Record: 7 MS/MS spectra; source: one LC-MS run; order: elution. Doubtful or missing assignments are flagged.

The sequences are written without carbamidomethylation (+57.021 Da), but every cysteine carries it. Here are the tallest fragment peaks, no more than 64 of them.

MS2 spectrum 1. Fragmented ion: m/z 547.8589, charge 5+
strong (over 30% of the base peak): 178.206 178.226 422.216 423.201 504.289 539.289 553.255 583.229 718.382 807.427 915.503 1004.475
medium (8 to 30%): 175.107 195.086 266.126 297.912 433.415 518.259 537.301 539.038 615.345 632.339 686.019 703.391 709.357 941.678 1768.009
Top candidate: HQGVMVGMGQK(gg)DSYVGDEAQSK(gg)R
Match confidence: 35%
Close rivals: something unlisted (65%)
Fragment assignments: y3 = 504.289, y4 = 632.339, y5 = 703.391, y8 = 1004.475, b2 = 266.126, b4 = 422.216, b5 = 553.255, b7 = 709.357, b11+++ = 423.201

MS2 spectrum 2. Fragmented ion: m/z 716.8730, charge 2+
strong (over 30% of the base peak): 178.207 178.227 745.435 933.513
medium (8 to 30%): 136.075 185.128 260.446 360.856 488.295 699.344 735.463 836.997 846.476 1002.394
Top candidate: LAADESTGSIAK(gg)R
Match confidence: 90%
Calculated monoisotopic mass: 1431.7318 Da
Bonds covered: 5 of 12
Protein's organism: Homo sapiens
Fragment assignments: y3 = 488.295, y6 = 745.435, y7 = 846.476, y8 = 933.513, b2 = 185.128

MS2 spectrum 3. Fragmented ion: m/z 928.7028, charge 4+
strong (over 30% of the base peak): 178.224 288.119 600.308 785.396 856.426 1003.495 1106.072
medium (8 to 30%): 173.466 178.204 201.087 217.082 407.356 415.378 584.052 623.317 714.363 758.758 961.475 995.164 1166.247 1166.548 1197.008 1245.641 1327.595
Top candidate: SEAEEAITSFN(deam)GHKPPGSSEPITVK(gg)FAANPNQNK
Match confidence: 60%
Close rivals: something unlisted (40%)
Fragment assignments: y5 = 600.308, y6 = 714.363, y7 = 785.396, y8 = 856.426, y9 = 1003.495, y10 = 1245.641, y10++ = 623.317, b2 = 217.082, b3 = 288.119, int. EA = 201.087

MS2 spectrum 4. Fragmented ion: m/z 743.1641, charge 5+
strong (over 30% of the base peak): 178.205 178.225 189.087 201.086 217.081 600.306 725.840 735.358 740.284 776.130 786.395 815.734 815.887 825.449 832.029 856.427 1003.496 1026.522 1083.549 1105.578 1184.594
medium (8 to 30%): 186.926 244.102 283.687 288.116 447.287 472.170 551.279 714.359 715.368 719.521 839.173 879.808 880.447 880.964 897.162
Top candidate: SEAEEAITSFN(deam)GHKPPGSSEPITVK(gg)FAANPNQNK
Match confidence: 60%
Close rivals: something unlisted (40%)
Fragment assignments: y5 = 600.306, y6 = 714.359, y8 = 856.427, y9 = 1003.496, y20++ = 1105.578, b2 = 217.081, b3 = 288.116, a2 = 189.087

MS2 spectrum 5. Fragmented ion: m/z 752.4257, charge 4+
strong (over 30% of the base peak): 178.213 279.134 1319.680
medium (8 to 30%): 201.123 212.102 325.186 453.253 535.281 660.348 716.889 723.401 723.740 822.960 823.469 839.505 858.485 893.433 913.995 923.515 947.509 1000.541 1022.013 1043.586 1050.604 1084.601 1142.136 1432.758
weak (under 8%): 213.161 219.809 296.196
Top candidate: VTIAQGGVLPNIQAVLLPK(gg)K(gg)TESHHK
Match confidence: 35%
Close rivals: something unlisted (65%)
Fragment assignments: y9 = 1319.680, y9++ = 660.348, y10 = 1432.758, y10++ = 716.889, y12++ = 822.960, y13++ = 858.485, y17++ = 1084.601, y17+++ = 723.401, b2 = 201.123, b9 = 839.505, b11 = 1050.604, y14-NH3++ = 913.995, b3-H2O = 296.196, int. LPN = 325.186, y17+++ iso1 = 723.740

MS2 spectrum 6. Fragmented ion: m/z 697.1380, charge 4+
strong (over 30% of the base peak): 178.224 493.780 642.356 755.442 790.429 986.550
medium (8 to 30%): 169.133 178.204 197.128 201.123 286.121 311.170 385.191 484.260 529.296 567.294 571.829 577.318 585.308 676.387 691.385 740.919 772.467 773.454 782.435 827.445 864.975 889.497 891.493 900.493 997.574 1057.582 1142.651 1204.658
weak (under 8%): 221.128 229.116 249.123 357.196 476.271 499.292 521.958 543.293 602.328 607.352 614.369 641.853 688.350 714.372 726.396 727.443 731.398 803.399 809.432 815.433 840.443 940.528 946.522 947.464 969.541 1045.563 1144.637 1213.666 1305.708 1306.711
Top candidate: RVETGVLK(gg)PGMVVTFAPVNVTTEVK
Match confidence: 99%
Calculated monoisotopic mass: 2784.5208 Da
Bonds covered: 15 of 24
Fragment assignments: y4 = 476.271, y5 = 577.318, y6 = 676.387, y7 = 790.429, y8 = 889.497, y9 = 986.550, y9++ = 493.780, y10 = 1057.582, y10++ = 529.296, y11 = 1204.658, y12 = 1305.708, b5 = 543.293, b6 = 642.356, b7 = 755.442, b8 = 997.574, b8++ = 499.292, b11++ = 641.853, b12++ = 691.385, b13++ = 740.919, b15++ = 864.975, b16++ = 900.493, y15-NH3++ = 809.432, y24-NH3++ = 1306.711, b14-H2O++ = 782.435, b16-H2O++ = 891.493, a7 = 727.443, int. PV-CO = 169.133, int. PV = 197.128, int. VT = 201.123, int. TF-CO = 221.128, int. VE = 229.116, int. TF = 249.123, int. PGM = 286.121, int. PVN = 311.170, int. PGMV = 385.191, int. PGMVV = 484.260, int. PGMVVT = 585.308

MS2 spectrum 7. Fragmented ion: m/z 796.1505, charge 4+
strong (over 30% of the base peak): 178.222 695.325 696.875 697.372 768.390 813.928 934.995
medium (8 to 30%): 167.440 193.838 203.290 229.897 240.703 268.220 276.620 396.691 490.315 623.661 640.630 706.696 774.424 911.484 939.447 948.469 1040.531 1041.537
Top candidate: PPEEEIPFCTLK(gg)SFPAAIEHTIQWAR
Match confidence: 90%
Calculated monoisotopic mass: 3180.5703 Da
Bonds covered: 8 of 25
Protein's organism: Homo sapiens
Fragment assignments: y6 = 774.424, y7 = 911.484, y8 = 1040.531, y12++ = 696.875, y14++ = 813.928, y15++ = 934.995, y15+++ = 623.661, b6 = 695.325, b8 = 939.447, y12++ iso1 = 697.372, y8 iso1 = 1041.537

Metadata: The biological material was derived from Homo sapiens. Recorded for this sample: strain: HEK293T; material: cells; genotype: mysterin RING finger and ATPase mutant (H4014N/K2426A/K2775A) overexpression; extract: K-ε-GG ubiquitin remnant peptide enrichment. The proteins had been digested by trypsin. Spectra were acquired by HCD fragmentation; the instrument was Orbitrap Fusion Lumos.